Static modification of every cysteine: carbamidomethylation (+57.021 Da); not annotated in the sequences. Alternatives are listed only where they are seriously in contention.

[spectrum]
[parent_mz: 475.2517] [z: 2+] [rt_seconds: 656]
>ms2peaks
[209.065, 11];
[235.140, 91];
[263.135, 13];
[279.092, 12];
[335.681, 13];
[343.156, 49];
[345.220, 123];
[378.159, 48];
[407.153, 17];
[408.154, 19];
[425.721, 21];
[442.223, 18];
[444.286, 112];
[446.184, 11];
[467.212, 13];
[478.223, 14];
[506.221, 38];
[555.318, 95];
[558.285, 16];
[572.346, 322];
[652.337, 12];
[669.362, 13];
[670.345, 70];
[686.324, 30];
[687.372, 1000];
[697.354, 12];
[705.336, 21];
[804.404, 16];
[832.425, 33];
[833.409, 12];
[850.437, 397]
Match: VYDQVVAR
Estimated probability: 99%
Formula: C42H68N12O13; Explained intensity: 94%; Cleavages seen: 5 of 7
Explained peaks: 345.220 y3, 444.286 y4, 572.346 y5, 687.372 y6, 850.437 y7, 425.721 y7++, 263.135 b2, 378.159 b3, 506.221 b4, 555.318 y5-NH3, 669.362 y6-H2O, 670.345 y6-NH3, 335.681 y6-NH3++, 832.425 y7-H2O, 833.409 y7-NH3, 235.140 a2, 478.223 a4, 343.156 internal DQV, 407.153 internal YDQ, 442.223 internal DQVV

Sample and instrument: Proteolytic enzyme: trypsin.